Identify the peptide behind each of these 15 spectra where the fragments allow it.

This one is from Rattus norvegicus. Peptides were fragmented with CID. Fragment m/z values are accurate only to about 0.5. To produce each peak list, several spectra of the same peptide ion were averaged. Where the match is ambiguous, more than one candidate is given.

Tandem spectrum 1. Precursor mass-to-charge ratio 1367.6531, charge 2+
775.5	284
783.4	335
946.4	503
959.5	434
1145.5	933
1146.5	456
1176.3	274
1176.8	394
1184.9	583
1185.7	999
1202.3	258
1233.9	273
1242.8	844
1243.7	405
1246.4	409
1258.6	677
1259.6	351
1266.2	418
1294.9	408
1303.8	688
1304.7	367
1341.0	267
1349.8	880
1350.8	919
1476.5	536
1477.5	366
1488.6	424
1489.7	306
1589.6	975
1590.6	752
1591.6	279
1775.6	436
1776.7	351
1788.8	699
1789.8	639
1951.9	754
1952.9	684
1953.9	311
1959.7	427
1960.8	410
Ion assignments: 775.5 y8, 959.5 y10 +AL, 1145.5 y12 +GE, 1258.6 y13 +I, 1488.6 y15 +TE, 1788.8 y18 +GNE, 1951.9 y19 +Y, 1184.9 y23^2, 1242.8 y24^2 +D, 783.4 b7, 946.4 b8 +Y, 1246.4 b11 +GNE, 1476.5 b13 +TE, 1589.6 b14 +I, 1775.6 b16 +GE, 1959.7 b18 +AL, 1202.3 b22^2, 1266.2 b24^2 +GA, 1176.3 y23-H2O^2, 1233.9 y24-H2O^2 or y24-NH3^2, 1146.5 y12 iso1, 1259.6 y13 iso1, 1477.5 b13 iso1, 1489.7 y15 iso1, 1590.6 b14 iso1, 1776.7 b16 iso1, 1789.8 y18 iso1, 1952.9 y19 iso1, 1960.8 b18 iso1
Top hit: HIDC(+57.02)ASVYGNETEIGEALKESVGAGK (confidence 90%)

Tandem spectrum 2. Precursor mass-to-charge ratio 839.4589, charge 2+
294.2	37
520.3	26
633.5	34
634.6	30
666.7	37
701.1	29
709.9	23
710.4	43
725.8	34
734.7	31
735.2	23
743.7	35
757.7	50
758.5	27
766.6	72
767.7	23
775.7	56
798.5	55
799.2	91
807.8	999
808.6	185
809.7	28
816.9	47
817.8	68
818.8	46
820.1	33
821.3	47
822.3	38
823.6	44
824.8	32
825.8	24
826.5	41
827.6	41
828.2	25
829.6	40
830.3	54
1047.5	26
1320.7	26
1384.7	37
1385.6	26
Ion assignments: 1384.7 y13, 294.2 b2 +HR, 520.3 b4 +PE, 633.5 b5 +L, 1047.5 b9, 1385.6 y13 iso1
Top hit: HRPELPM(+15.99)AVQGVSLK (confidence 90%)

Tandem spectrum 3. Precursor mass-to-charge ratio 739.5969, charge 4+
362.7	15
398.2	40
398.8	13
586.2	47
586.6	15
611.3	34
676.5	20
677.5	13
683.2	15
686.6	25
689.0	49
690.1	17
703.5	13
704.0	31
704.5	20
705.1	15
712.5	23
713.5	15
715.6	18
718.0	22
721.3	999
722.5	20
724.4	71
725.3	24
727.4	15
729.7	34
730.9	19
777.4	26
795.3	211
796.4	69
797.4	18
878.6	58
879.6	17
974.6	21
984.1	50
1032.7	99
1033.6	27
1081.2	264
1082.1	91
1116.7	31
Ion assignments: 878.6 y16^2, 586.2 y16^3, 1032.7 y19^2 +PPN, 1081.2 y20^2 +P, 721.3 y20^3, 1116.7 y21^2 +A, 611.3 b5, 724.4 b6 +I, 795.3 b7 +A, 398.2 b7^2, 729.7 b13^2, 725.3 b6 iso1, 796.4 b7 iso1
Top hit: HTC(+57.02)VLIAPPPNPC(+57.02)LDGSHTC(+57.02)APEGQAR (confidence 90%)

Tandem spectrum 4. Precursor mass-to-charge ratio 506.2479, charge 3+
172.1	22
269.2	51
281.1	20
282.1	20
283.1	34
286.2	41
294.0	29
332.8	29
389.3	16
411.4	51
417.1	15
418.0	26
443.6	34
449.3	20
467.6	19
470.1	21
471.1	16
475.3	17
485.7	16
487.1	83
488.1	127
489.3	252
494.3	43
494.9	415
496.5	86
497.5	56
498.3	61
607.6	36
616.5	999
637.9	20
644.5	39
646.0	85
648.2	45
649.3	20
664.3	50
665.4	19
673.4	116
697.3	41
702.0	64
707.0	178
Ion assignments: 418.0 y7^2, 616.5 y11^2, 673.4 y12^2 +N, 702.0 y13^2 +G, 172.1 b2 +NG, 286.2 b3 +N, 269.2 b3-NH3
Top hit: NGNPNGEGLPHWPK (confidence 99%)

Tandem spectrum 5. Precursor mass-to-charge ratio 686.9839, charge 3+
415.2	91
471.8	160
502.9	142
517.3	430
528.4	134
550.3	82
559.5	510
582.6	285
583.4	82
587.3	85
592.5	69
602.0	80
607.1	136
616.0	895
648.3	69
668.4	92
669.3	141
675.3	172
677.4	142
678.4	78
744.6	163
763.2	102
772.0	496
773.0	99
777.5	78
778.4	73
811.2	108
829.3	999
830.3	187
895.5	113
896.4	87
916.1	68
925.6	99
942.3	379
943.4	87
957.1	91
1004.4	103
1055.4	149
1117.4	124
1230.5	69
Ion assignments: 648.3 y5, 1117.4 y9, 559.5 y9^2, 1230.5 y10 +I, 616.0 y10^2, 829.3 b7, 415.2 b7^2, 942.3 b8 +I, 471.8 b8^2, 957.1 b16^2, 550.3 y9-H2O^2, 811.2 y13^2 or b7-H2O, 830.3 b7 iso1, 943.4 b8 iso1
Top hit: HAETIYNISMNHPQEM(+15.99)K (confidence 70%); alternatively HAETIYNISM(+15.99)NHPQEMK (confidence 20%)
The peaks do not settle the modification site.

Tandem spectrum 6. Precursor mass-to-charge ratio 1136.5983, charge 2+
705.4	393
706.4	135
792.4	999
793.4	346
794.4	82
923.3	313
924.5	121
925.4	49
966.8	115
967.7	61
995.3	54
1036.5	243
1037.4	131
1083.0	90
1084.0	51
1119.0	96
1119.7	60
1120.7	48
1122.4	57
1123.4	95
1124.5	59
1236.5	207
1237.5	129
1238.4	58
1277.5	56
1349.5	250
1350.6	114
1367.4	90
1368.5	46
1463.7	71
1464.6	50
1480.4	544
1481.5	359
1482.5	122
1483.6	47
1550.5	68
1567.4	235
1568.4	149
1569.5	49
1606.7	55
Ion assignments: 705.4 y6, 792.4 y7 +S, 923.3 y8 +M, 1036.5 y9 +L, 1277.5 y11 +QI, 1606.7 y14 +EAE, 966.8 y17^2 +PEV, 995.3 b9, 1123.4 b10 +Q, 1236.5 b11 +I, 1349.5 b12 +L, 1480.4 b13 +M, 1463.7 b13-NH3, 1550.5 b14-NH3, 706.4 y6 iso1, 793.4 y7 iso1, 1037.4 y9 iso1, 1124.5 b10 iso1, 1237.5 b11 iso1, 1350.6 b12 iso1, 1464.6 b13-NH3 iso1, 1481.5 b13 iso1
Top hit: LLNPEVEAEQILMSPNSFIK (confidence 90%)

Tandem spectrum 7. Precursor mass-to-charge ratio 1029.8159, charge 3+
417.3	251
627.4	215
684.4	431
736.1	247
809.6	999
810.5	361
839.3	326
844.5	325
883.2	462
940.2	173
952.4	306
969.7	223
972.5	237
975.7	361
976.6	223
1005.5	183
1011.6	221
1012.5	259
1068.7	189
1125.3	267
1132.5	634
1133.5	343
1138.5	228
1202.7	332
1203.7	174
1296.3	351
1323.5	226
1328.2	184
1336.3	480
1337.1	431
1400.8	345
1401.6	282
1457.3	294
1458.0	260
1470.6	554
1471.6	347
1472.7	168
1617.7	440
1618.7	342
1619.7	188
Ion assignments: 417.3 y3 +EIR, 627.4 y5 +PI, 684.4 y6 +G, 844.5 y7 +C(+57.02), 972.5 y8 +Q, 1132.5 y9 +C(+57.02), 1617.7 y14, 809.6 y14^2, 883.2 y15^2 +F, 940.2 y16^2 +N, 975.7 y17^2 +A, 1068.7 y19^2 +AD, 1125.3 y20^2 +L, 839.3 b8, 952.4 b9 +L, 1138.5 b11 +AD, 1323.5 b13 +AN, 1470.6 b14 +F, 736.1 b14^2, 1202.7 b22^2, 1336.3 b25^2 +GPI, 1400.8 b26^2 +E, 1457.3 b27^2 +I, 1005.5 b10-H2O, 969.7 b19-H2O^2, 1133.5 y9 iso1, 1471.6 b14 iso1, 1618.7 y14 iso1
Top hit: MGHGDEIVLADANFPTSSIC(+57.02)QC(+57.02)GPIEIR (confidence 99%)

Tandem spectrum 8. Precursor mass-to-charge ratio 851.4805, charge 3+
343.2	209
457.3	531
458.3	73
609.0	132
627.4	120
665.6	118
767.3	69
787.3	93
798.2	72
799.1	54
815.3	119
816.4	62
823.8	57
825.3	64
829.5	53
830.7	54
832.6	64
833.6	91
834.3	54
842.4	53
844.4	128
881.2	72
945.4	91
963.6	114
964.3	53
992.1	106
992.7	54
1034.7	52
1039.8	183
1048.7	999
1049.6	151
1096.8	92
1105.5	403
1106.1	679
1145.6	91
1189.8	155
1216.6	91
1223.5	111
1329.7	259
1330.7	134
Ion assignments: 457.3 y3 +YFK, 627.4 y5 +VA, 1145.6 b10, 1216.6 b11 +A, 609.0 b11^2, 1329.7 b12 +L, 665.6 b12^2, 963.6 b18^2, 1048.7 b20^2 +VA, 1039.8 b20-H2O^2, 458.3 y3 iso1, 1330.7 b12 iso1
Top hit: IARSTREM(+15.99)PSALSILLLGVAYFK (confidence 90%)

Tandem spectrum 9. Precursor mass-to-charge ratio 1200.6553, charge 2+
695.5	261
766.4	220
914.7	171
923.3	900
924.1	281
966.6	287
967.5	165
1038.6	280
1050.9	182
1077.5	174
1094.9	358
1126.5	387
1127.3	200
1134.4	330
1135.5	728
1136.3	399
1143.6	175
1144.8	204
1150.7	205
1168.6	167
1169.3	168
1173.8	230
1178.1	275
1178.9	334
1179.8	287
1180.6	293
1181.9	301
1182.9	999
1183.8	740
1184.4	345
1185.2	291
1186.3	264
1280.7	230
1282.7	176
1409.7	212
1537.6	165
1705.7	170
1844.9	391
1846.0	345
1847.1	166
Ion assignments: 695.5 y7, 766.4 y8 +A, 966.6 y10 +SL, 1280.7 y12 +WQ, 1409.7 y13 +E, 1844.9 y17, 923.3 y17^2, 1077.5 y11-NH3, 1094.9 y21^2 or y11, 1135.5 b22^2 or y22-H2O^2, 967.5 y10 iso1, 1846.0 y17 iso1
Top hit: LVAQGSPPLKEWQSLAGPHGSKL (confidence 90%)

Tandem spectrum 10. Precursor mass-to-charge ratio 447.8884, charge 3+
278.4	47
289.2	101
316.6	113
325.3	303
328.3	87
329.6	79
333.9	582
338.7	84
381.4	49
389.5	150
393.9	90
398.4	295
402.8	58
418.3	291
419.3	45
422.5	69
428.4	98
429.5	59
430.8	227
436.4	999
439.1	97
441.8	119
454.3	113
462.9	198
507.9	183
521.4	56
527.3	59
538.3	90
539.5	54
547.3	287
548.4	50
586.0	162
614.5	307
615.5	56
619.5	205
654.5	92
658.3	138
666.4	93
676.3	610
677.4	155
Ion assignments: 289.2 y2 +NR, 418.3 y3 +E, 547.3 y4 +E, 676.3 y5 +E, 338.7 y5^2, 402.8 y6^2 +Q, 507.9 y8^2 +PL, 586.0 y9^2 +R, 614.5 y10^2 +G, 328.3 b3 +NGR, 538.3 b5 +PL, 666.4 b6 +Q, 333.9 b6^2, 398.4 b7^2 +E, 462.9 b8^2 +E, 527.3 b9^2 +E, 521.4 b5-NH3, 419.3 y3 iso1, 548.4 y4 iso1, 677.4 y5 iso1
Top hit: NGRPLQEEENR (confidence 99%)

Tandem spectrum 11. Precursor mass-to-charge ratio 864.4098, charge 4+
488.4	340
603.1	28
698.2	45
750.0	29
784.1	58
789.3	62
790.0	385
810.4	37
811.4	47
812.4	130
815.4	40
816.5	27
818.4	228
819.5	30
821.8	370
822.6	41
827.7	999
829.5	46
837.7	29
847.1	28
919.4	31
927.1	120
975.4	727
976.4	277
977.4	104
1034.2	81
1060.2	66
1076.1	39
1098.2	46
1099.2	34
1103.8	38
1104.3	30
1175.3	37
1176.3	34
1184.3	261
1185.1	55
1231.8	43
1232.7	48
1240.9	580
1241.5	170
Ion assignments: 975.4 y8, 488.4 y8^2, 927.1 b17^2, 1034.2 b19^2 +TI, 1184.3 b22^2 +ENG, 790.0 b22^3, 1240.9 b23^2 +I, 827.7 b23^3, 1241.5 y11-H2O, 976.4 y8 iso1
Top hit: KGPPGVEDAEDKC(+57.02)ENIITIENGIPC(+57.02)DPLDMK (confidence 90%)

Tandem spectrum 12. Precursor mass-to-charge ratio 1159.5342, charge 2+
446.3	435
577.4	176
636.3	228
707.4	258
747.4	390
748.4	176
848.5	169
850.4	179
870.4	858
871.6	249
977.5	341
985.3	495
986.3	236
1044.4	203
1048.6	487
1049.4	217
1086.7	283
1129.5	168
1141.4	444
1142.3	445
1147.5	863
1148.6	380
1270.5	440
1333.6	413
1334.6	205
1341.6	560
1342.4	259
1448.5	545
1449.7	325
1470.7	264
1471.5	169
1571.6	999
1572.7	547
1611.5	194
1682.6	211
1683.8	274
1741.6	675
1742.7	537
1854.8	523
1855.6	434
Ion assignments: 636.3 y6, 707.4 y7 +A, 870.4 y8 +Y, 985.3 y9 +D, 1270.5 y11 +VW, 1341.6 y12 +A, 1470.7 y13 +E, 1571.6 y14 +T, 1741.6 y16 +GI, 1854.8 y17 +I, 747.4 b6, 848.5 b7 +T, 977.5 b8 +E, 1048.6 b9 +A, 1147.5 b10 +V, 1333.6 b11 +W, 1448.5 b12 +D, 1611.5 b13 +Y, 1682.6 b14 +A, 1086.7 b19^2, 1129.5 b10-H2O, 577.4 b4 or y10-H2O^2, 748.4 b6 iso1, 871.6 y8 iso1, 986.3 y9 iso1, 1049.4 b9 iso1, 1148.6 b10 iso1, 1334.6 b11 iso1, 1342.4 y12 iso1, 1449.7 b12 iso1, 1471.5 y13 iso1, 1572.7 y14 iso1, 1742.7 y16 iso1
Top hit: HYYIGITEAVWDYASGSEEK (confidence 99%)

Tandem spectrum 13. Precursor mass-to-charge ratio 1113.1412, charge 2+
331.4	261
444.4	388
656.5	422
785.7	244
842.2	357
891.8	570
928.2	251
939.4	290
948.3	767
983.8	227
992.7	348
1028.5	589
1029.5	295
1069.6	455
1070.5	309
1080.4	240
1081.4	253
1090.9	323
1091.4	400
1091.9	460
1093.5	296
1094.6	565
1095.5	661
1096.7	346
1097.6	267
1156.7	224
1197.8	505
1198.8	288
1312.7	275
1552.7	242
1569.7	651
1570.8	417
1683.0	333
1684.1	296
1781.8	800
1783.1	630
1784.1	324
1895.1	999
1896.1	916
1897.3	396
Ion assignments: 331.4 y3 +PSK, 444.4 y4 +L, 1069.6 y11, 1197.8 y12 +K, 1312.7 y13 +D, 1683.0 y16 +IQE, 928.2 y18^2 +AT, 992.7 y19^2 +E, 1028.5 b9, 1156.7 b10 +K, 1781.8 b17, 891.8 b17^2, 1895.1 b18 +L, 948.3 b18^2, 983.8 y19-H2O^2, 656.5 y6 or b6, 785.7 y15^2 or b15^2, 842.2 y16^2 or b16^2, 1552.7 b15-NH3 or y15-NH3, 1569.7 y15 or b15, 1029.5 b9 iso1, 1070.5 y11 iso1, 1198.8 y12 iso1, 1684.1 y16 iso1, 1896.1 b18 iso1
Top hit: LKEATIQEDKGATAILVLPSK (confidence 99%)

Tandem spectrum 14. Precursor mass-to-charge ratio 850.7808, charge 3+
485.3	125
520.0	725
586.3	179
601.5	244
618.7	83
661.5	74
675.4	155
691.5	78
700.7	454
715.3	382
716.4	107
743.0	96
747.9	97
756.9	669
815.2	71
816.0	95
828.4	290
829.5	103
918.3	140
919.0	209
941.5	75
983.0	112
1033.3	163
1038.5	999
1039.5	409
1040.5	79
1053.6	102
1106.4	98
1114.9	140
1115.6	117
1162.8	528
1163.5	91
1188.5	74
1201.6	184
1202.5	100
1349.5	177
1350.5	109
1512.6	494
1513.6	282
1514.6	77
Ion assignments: 1038.5 y9, 520.0 y9^2, 1201.6 y10 +Y, 601.5 y10^2, 618.7 b10^2, 1349.5 b11 +I, 675.4 b11^2, 1512.6 b12 +Y, 756.9 b12^2, 1188.5 b20^2, 1106.4 b9-NH3, 747.9 b12-H2O^2, 1039.5 y9 iso1, 1202.5 y10 iso1, 1350.5 b11 iso1, 1513.6 b12 iso1
Top hit: LSEELFYQILIYDFANFGVLR (confidence 60%)

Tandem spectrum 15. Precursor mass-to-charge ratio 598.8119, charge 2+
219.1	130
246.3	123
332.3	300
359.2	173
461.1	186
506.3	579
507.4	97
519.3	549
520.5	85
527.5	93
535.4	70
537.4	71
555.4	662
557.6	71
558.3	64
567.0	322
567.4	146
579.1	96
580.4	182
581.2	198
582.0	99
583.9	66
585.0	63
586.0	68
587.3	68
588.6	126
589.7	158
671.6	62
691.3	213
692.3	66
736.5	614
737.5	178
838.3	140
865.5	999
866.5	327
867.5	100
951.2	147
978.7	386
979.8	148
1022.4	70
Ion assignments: 246.3 y2 +AR, 359.2 y3 +L, 506.3 y4 +F, 736.5 y6 +MV, 865.5 y7 +E, 978.7 y8 +L, 219.1 b2 +M(+15.99)A, 332.3 b3 +L, 461.1 b4 +E, 691.3 b6 +MV, 838.3 b7 +F, 1022.4 b9 +LA, 587.3 y5-H2O, 589.7 precursor-H2O^2, 507.4 y4 iso1, 692.3 b6 iso1, 737.5 y6 iso1, 866.5 y7 iso1, 979.8 y8 iso1
Top hit: M(+15.99)ALEMVFLAR (confidence 99%)